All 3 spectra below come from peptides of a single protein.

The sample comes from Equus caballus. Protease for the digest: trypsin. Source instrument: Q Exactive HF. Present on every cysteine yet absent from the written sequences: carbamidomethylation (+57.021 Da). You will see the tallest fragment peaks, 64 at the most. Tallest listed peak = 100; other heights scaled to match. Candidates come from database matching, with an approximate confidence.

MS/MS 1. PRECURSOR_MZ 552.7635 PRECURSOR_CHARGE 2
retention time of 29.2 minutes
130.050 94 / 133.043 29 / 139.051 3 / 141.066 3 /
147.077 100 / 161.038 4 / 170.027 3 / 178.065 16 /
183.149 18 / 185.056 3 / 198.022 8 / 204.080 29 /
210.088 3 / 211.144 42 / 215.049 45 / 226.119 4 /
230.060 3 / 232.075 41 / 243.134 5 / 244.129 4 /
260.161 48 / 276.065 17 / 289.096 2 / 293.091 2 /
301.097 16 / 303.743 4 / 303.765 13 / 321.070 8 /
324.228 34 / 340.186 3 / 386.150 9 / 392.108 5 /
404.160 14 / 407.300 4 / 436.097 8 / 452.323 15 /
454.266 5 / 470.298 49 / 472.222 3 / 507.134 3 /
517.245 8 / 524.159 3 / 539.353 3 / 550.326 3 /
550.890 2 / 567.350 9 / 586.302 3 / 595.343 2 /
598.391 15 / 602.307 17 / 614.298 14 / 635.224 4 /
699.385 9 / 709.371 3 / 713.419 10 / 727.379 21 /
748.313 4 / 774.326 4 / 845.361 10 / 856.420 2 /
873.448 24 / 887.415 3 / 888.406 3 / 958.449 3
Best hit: ACCDKPLLQ [high]
Annotation: 130.050 = y1-NH3 | 133.043 = immonium C(cam) | 147.077 = y1 | 183.149 = int PL-CO | 204.080 = a2 | 211.144 = int PL | 232.075 = b2 | 243.134 = y2-NH3 | 244.129 = int DK | 260.161 = y2 | 276.065 = int CD | 321.070 = int CC | 324.228 = int PLL | 392.108 = b3 | 404.160 = int CDK | 436.097 = int CCD | 452.323 = int KPLL | 454.266 = int DKPL | 470.298 = y4 | 507.134 = b4 | 517.245 = y8^2 | 598.391 = y5 | 635.224 = b5 | 713.419 = y6 | 845.361 = b7 | 856.420 = y7-NH3 | 873.448 = y7 | 958.449 = b8

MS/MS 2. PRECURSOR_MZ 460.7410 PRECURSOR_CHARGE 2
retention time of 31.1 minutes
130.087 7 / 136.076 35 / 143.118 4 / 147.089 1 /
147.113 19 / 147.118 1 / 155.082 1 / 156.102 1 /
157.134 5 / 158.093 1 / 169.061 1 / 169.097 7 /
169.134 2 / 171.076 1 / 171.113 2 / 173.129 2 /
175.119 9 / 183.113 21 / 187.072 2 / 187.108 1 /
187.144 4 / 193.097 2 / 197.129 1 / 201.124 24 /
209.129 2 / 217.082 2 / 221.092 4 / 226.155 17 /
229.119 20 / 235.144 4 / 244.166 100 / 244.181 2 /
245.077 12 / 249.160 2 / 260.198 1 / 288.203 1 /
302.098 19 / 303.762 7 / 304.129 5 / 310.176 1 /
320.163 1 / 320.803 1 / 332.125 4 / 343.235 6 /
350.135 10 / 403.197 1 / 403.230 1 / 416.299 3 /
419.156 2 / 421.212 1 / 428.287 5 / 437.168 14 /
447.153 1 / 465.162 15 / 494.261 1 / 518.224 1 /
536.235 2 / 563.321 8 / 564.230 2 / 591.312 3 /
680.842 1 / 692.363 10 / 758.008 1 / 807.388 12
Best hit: LDEGYVPK [high]
Annotation: 130.087 = y1-NH3 | 136.076 = immonium Y | 147.113 = y1 | 169.061 = int EG-H2O | 169.134 = int VP-CO | 187.072 = int EG | 193.097 = int GY-CO | 197.129 = int VP | 201.124 = a2 | 217.082 = int DE-CO | 221.092 = int GY | 226.155 = y2-H2O | 229.119 = b2 | 244.166 = y2 | 245.077 = int DE | 302.098 = int DEG | 320.163 = int GYV | 332.125 = int EGY-H2O | 343.235 = y3 | 350.135 = int EGY | 465.162 = int DEGY | 563.321 = y5 | 692.363 = y6 | 807.388 = y7

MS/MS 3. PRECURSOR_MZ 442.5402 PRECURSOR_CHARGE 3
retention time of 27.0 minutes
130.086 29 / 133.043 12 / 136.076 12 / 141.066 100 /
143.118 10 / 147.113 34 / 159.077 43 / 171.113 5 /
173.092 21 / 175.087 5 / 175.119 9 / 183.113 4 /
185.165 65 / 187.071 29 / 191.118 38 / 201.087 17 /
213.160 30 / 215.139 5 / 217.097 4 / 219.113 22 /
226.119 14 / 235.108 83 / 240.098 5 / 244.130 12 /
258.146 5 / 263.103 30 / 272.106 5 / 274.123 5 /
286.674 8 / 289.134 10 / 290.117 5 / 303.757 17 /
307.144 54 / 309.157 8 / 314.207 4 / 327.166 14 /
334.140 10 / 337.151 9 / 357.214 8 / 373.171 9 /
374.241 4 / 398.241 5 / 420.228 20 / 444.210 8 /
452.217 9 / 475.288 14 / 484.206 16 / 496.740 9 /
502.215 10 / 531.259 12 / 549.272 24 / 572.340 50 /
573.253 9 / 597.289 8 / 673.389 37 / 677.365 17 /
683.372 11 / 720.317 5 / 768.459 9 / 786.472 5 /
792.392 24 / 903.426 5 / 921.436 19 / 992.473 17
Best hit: ADFAEDKEICK [high]
Annotation: 130.086 = y1-NH3 | 133.043 = immonium C(cam) | 147.113 = y1 | 159.077 = a2 | 187.071 = b2 | 289.134 = y2-H2O | 290.117 = y2-NH3 | 307.144 = y2 | 334.140 = b3 | 373.171 = int EDK | 420.228 = y3 | 444.210 = int AEDK | 452.217 = y7-H2O^2 | 496.740 = y8^2 | 502.215 = int EDKE | 531.259 = y4-H2O | 549.272 = y4 | 677.365 = y5 | 792.392 = y6 | 903.426 = y7-H2O | 921.436 = y7 | 992.473 = y8

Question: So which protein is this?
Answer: Albumin (ALB, P35747).

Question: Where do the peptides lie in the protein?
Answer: ACCDKPLLQ (300-308), ADFAEDKEICK (330-340), LDEGYVPK (516-523).

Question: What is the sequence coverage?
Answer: 5% of the sequence (28 out of 607 residues).